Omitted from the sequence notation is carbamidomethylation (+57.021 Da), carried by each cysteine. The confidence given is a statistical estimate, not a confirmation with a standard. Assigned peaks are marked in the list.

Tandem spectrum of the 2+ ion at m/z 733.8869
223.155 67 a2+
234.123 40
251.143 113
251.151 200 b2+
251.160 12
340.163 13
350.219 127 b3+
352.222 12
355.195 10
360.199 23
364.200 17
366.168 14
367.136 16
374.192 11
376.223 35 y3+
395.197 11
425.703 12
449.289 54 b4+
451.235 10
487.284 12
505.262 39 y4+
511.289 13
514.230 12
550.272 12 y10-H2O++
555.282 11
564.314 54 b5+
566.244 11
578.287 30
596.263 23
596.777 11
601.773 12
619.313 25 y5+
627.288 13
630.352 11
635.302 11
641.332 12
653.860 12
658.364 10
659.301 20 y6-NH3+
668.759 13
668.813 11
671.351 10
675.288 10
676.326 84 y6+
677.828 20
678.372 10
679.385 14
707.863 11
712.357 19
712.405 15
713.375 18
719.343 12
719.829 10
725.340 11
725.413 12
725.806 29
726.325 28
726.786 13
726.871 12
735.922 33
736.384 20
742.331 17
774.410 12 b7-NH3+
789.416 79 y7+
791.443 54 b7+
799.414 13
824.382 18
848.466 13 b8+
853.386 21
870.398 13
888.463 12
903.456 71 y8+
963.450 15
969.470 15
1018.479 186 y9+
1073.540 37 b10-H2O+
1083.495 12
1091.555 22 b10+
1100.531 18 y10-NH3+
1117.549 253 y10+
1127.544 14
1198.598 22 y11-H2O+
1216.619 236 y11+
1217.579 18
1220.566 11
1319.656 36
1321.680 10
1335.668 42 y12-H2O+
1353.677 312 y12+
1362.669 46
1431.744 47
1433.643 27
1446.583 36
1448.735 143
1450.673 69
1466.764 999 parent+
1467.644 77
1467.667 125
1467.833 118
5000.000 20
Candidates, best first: {"LHVVDNLGNEQTK": 0.99}
Molecular formula: C62H103N19O22; Matched intensity: 63%; Bond coverage: 10 of 12; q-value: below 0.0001; Order not shown by the fragments: Q11-K13

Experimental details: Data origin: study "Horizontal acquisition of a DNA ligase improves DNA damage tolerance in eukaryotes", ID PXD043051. The origin of the sample is Adineta vaga. Conditions of this sample: material: whole animal soluble protein extract. Digestion enzyme: trypsin. Instrument: timsTOF Pro.